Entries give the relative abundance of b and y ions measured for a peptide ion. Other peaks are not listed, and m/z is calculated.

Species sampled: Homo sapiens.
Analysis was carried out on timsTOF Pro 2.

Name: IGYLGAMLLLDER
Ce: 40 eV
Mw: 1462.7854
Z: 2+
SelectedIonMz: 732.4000
mzs: [1350.709, 1293.687, 1130.624, 1045.611, 1017.540, 960.518, 932.527, 889.481, 819.443, 758.441, 706.359, 645.357, 575.319, 532.273, 504.282, 447.260, 419.188, 334.176, 304.162]
intensities: [236, 280, 310, 270, 936, 320, 130, 346, 146, 546, 266, 390, 243, 466, 223, 366, 190, 999, 406]
ion: ["y12", "y11", "y10", "b10", "y9", "y8", "b9", "y7", "b8", "y6", "b7", "y5", "b6", "y4", "b5", "b4", "y3", "b3", "y2"]

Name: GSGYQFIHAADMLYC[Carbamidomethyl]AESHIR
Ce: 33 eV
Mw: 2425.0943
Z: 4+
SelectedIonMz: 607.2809
mzs: [1148.552, 1035.468, 967.456, 893.922, 872.404, 837.380, 768.850, 753.357, 733.332, 712.374, 697.813, 641.337, 640.300, 518.237, 512.294, 436.706, 425.262, 288.203]
intensities: [346, 121, 340, 538, 500, 456, 999, 527, 500, 571, 456, 648, 620, 543, 406, 467, 604, 373]
ion: ["y9", "y8", "y16²⁺", "y15²⁺", "y7", "y14²⁺", "y13²⁺", "b7", "y12²⁺", "y6", "y11²⁺", "y5", "y10²⁺", "y8²⁺", "y4", "y7²⁺", "y3", "y2"]

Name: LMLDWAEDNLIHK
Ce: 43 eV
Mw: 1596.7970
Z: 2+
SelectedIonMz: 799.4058
mzs: [1484.720, 1353.680, 1314.640, 1240.596, 1201.556, 1125.569, 1088.472, 974.429, 939.489, 868.452, 859.402, 739.410, 730.359, 659.322, 624.383, 473.243, 397.256, 358.216, 284.172, 245.132]
intensities: [227, 245, 250, 999, 192, 526, 170, 352, 214, 691, 156, 598, 526, 263, 696, 263, 598, 303, 709, 334]
ion: ["y12", "y11", "b11", "y10", "b10", "y9", "b9", "b8", "y8", "y7", "b7", "y6", "b6", "b5", "y5", "b4", "y3", "b3", "y2", "b2"]

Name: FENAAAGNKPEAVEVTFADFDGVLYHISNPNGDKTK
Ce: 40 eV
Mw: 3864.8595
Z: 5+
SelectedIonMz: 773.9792
mzs: [1428.675, 1373.681, 1219.603, 1210.617, 1200.564, 1170.069, 1119.545, 1073.559, 1046.011, 1010.492, 981.466, 960.474, 952.979, 923.952, 903.432, 879.444, 873.442, 821.931, 814.899, 793.420, 775.337, 764.376, 759.400, 743.886, 714.841, 687.344, 650.320, 605.812, 604.273, 600.786, 565.267, 548.304, 537.283, 533.235, 491.282, 462.198, 452.220, 391.161, 380.203, 277.118]
intensities: [484, 547, 308, 220, 283, 383, 408, 189, 371, 672, 302, 930, 603, 641, 465, 490, 308, 622, 999, 729, 578, 465, 666, 748, 779, 616, 578, 371, 905, 591, 490, 635, 258, 855, 434, 792, 352, 899, 754, 722]
ion: ["b14", "y12", "y22²⁺", "y11", "b12", "y21²⁺", "y20²⁺", "y10", "y19²⁺", "y18²⁺", "b19²⁺", "y9", "y17²⁺", "b18²⁺", "b9", "y16²⁺", "y8", "y15²⁺", "b16²⁺", "y14²⁺", "b8", "b15²⁺", "y7", "y13²⁺", "b14²⁺", "y12²⁺", "b13²⁺", "y11²⁺", "b6", "b12²⁺", "b11²⁺", "y5", "y10²⁺", "b5", "y4", "b4", "b9²⁺", "b3", "y7²⁺", "b2"]

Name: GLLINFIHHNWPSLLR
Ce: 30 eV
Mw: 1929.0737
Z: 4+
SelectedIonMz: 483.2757
mzs: [1272.696, 1159.612, 1022.553, 885.494, 823.949, 771.451, 767.407, 710.386, 636.852, 585.372, 580.322, 580.310, 511.780, 488.319, 443.251, 401.287, 288.203, 284.197]
intensities: [276, 291, 645, 343, 624, 265, 583, 286, 546, 952, 276, 656, 442, 999, 255, 619, 583, 187]
ion: ["y10", "y9", "y8", "y7", "y13²⁺", "y6", "y12²⁺", "y11²⁺", "y10²⁺", "y5", "b10²⁺", "y9²⁺", "y8²⁺", "y4", "y7²⁺", "y3", "y2", "b3"]

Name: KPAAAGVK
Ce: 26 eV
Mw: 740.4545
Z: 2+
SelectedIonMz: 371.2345
mzs: [613.367, 595.356, 516.314, 496.288, 445.277, 439.266, 374.240, 368.229, 303.203]
intensities: [999, 387, 859, 309, 365, 376, 595, 62, 859]
ion: ["y7", "b7", "y6", "b6", "y5", "b5", "y4", "b4", "y3"]

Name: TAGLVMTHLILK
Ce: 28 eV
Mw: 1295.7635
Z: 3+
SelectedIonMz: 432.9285
mzs: [1124.686, 1037.581, 954.581, 855.512, 724.472, 674.354, 623.424, 562.847, 534.336, 486.365, 477.794, 373.281, 343.198]
intensities: [172, 40, 270, 491, 305, 168, 305, 398, 416, 438, 517, 999, 296]
ion: ["y10", "b10", "y8", "y7", "y6", "b7", "y5", "y10²⁺", "y9²⁺", "y4", "y8²⁺", "y3", "b4"]

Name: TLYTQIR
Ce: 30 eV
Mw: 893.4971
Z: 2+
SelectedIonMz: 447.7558
mzs: [793.457, 720.393, 680.373, 517.309, 479.250, 416.262, 378.202]
intensities: [233, 128, 999, 310, 159, 192, 192]
ion: ["y6", "b6", "y5", "y4", "b4", "y3", "b3"]